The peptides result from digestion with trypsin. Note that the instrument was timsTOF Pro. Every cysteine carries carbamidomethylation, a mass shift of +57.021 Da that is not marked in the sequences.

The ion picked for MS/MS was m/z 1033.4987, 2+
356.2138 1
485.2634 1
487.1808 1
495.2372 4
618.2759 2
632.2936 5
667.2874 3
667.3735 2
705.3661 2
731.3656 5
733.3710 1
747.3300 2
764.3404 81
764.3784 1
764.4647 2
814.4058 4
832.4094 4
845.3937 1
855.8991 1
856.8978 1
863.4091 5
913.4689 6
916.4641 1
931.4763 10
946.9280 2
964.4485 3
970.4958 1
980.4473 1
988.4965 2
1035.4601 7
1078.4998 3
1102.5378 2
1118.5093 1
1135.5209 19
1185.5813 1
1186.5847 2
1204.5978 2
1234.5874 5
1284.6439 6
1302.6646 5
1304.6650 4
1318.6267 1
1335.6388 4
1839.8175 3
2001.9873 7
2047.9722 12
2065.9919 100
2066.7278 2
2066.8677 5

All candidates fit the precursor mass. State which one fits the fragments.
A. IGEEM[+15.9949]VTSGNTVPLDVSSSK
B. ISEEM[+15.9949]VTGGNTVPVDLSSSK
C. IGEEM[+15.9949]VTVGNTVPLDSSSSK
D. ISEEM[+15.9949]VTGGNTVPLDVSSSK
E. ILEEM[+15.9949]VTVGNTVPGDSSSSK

E

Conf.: 0.99
Fragment annotation:
| m/z | ion |
|---|---|
| 2065.99 | precursor+ |
| 764.34 | y8+ |
| 1135.52 | y12+ |
| 931.48 | b8+ |
| 1284.64 | b12-H2O+ |
| 913.47 | b8-H2O+ |
| 632.29 | b5+ |
| 731.37 | b6+ |
| 1234.59 | y13+ |
| 863.41 | y9+ |
| 1302.66 | b12+ |
| 1335.64 | y14+ |
| 832.41 | b7+ |
| 814.41 | b7-H2O+ |
| 495.24 | y5+ |
| 667.29 | y7+ |
| 964.45 | y10+ |
| 1078.50 | y11+ |
| 1839.82 | y18+ |
| 988.50 | b9+ |
| 1102.54 | b10+ |
| 1186.58 | b11-H2O+ 13C |
| 485.26 | b4+ |
| 1318.63 | y14-NH3+ |
| 1185.58 | b11-H2O+ |
| 855.90 | y17++ |
| 845.39 | y9-H2O+ |
| 970.50 | b9-H2O+ |
| 1118.51 | y12-NH3+ |
| 356.21 | b3+ |